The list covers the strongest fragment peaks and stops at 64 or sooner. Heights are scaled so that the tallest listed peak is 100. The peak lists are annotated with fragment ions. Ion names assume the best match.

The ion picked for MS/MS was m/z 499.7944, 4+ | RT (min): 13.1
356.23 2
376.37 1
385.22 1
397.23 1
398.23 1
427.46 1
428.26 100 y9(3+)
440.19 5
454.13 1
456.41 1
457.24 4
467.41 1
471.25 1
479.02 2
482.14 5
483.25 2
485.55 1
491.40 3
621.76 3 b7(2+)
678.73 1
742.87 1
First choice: (tmt)-K(tmt)QPVSQDNQHK(tmt)
Estimated probability: 90%
Modified residues: a TMT 6/10/11-plex tag on the N-terminus, a TMT 6/10/11-plex tag on K1 and a TMT 6/10/11-plex tag on K11
Explained intensity: 73%
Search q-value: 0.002
Protein: CASP8-associated protein 2 (CASP8AP2, Q9UKL3)
Protein positions: 571-581
Taxon: Homo sapiens
Measured neutral mass: 1995.148 Da
Residues whose order the peaks leave open: K1-Q2, P3-D7, N8-K11

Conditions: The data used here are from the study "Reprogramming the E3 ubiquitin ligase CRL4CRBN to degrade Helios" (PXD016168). The sample is from Homo sapiens. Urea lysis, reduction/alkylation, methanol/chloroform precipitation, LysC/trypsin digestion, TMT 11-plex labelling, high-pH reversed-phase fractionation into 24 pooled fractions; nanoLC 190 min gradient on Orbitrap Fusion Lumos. Experimental condition: run type: fraction series; strain: Jurkat; material: cells; health: T-cell acute lymphoblastic leukemia cell line; time: 4 hours; tmt channels: vehicle (DMSO) x3, ALV1 1 µM, ALV2 1 µM; fraction: 21. The protease here was trypsin. Instrument: Orbitrap Fusion Lumos (fragmentation by CID). Fragment tolerance: 0.5 m/z.